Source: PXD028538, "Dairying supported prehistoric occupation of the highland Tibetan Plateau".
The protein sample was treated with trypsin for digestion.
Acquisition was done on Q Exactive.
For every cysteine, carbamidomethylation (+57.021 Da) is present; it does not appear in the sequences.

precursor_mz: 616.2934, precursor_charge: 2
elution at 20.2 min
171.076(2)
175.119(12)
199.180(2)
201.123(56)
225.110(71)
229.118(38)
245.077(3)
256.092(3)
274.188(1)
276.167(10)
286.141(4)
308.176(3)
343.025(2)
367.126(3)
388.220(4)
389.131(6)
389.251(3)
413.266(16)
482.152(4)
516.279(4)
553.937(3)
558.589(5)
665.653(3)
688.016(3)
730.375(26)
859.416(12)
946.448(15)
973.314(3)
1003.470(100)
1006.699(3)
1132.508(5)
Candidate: VEGSEDPEITR
Posterior probability: 99%
Lower-ranked matches: nothing close
Modified residues: none
Backbone bonds with an ion: 9 of 10
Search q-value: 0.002
Neutral mass: 1230.572 Da
Peak assignments:
175.12 y1
276.17 y2
389.25 y3
308.18 y5^2
730.38 y6
859.42 y7
946.45 y8
1003.47 y9
1132.51 y10
229.12 b2
286.14 b3
201.12 a2
245.08 internal-ED
389.13 internal-GSED